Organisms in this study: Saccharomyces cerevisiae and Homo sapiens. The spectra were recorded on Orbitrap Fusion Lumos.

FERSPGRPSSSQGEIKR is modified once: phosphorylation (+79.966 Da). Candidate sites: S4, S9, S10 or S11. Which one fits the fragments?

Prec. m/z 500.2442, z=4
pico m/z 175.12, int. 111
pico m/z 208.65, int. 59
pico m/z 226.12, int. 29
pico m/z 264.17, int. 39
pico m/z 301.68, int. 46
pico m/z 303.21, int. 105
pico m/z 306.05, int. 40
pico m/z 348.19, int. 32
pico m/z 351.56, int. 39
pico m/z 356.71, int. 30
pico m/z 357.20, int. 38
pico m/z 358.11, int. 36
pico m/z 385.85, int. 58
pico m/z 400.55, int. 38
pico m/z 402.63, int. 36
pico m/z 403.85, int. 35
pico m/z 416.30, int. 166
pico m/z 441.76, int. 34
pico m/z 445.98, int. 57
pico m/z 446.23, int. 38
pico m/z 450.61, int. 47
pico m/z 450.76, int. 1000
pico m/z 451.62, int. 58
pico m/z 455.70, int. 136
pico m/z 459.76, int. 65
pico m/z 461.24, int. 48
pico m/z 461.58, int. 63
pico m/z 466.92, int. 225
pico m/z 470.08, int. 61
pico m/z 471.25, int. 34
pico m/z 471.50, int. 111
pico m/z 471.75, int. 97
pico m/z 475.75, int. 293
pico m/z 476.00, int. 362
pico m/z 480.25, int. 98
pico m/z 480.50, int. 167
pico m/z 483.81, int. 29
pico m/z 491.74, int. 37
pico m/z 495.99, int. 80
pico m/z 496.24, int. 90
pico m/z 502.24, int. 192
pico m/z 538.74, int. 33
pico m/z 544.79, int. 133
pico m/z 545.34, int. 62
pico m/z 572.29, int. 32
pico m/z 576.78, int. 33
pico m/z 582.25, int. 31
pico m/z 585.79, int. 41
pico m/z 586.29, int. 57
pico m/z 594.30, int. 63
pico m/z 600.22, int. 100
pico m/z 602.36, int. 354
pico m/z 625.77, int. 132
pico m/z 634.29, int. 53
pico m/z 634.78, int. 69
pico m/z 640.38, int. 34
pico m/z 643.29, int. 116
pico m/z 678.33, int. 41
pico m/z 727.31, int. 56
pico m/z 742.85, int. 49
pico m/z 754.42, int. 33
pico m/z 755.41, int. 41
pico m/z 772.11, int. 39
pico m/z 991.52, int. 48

With the modification on S4 there is a fit to b7^2 at 455.70, y13^3 at 466.92 and y10^2 at 544.79; with it on S9 there is not. Localization to S4 is in line with b7^2 at 455.70, y13^3 at 466.92 and y10^2 at 544.79; localization to S10 is not. S4, not S11, is consistent with b7^2 at 455.70, y13^3 at 466.92 and y10^2 at 544.79. The peptide is FERS[+79.9663]PGRPSSSQGEIKR; the site is S4.

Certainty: 0.99
Peak labels: 175.12 is y1 | 208.65 is y3^2 | 264.17 is y4-H2O^2 | 301.68 is y5^2 | 303.21 is y2 | 356.71 is y6-H2O^2 | 357.20 is y6-NH3^2 | 416.30 is y3 | 455.70 is b7^2 | 466.92 is y13^3 | 475.75 is parent-H3PO4^4 | 476.00 is parent-H3PO4^4+i | 495.99 is parent-NH3^4 | 496.24 is parent-NH3^4+i | 502.24 is b4-H3PO4 | 538.74 is b9-H2O^2 | 544.79 is y10^2 | 545.34 is y4 | 582.25 is b10-H2O^2 | 585.79 is b11-H3PO4^2 | 586.29 is b11-H3PO4^2+i | 600.22 is b4 | 602.36 is y5 | 625.77 is b11-H2O^2 | 634.78 is b11^2 | 678.33 is b13-H3PO4^2 | 727.31 is b13^2 | 742.85 is b14-H3PO4^2 | 991.52 is y9